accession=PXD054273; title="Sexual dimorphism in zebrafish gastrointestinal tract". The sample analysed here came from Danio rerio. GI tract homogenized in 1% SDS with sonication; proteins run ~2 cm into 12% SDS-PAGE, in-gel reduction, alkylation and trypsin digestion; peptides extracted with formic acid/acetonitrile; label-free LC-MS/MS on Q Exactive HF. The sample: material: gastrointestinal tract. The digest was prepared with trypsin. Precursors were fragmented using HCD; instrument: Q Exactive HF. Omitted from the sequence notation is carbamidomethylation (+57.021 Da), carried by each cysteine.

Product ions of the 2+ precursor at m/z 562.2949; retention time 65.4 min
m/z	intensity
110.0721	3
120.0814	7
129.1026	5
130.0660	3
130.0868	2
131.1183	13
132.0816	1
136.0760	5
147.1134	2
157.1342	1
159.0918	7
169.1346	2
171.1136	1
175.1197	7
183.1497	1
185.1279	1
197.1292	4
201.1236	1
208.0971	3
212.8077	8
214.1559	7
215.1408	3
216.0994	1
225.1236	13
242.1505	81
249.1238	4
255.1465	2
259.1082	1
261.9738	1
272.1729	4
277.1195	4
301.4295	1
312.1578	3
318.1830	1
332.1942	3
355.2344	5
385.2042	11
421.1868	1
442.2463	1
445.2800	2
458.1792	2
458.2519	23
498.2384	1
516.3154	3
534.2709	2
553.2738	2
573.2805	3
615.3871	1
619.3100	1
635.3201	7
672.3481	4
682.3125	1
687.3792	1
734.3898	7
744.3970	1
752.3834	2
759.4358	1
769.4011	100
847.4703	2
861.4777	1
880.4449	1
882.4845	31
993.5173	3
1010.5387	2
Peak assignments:
y1 175.1197
y3 421.1868
y4 534.2709
y5 635.3201
y6 734.3898
y7 847.4703
b2 277.1195
b2-H2O 259.1082
a2 249.1238
imm. F 120.0814
Candidates, best first:
1) EFIVTIMDR, good
PTMs: none
Calculated mass: 1122.5743 Da
Explained intensity: 10%
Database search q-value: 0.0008
From protein: Collagen alpha-1(VI) chain (col6a1, A0AB32U3A8)
Location: 666-674
Species: Danio rerio
Precursor neutral mass: 1122.575 Da
Probably co-isolated: HSLSQEENGSVAIGAGK [z=3] - y1 147.1134, y4 332.1942, y5 445.2800, y6 516.3154, b5 553.2738, y7 615.3871, b6 682.3125, y9 759.4358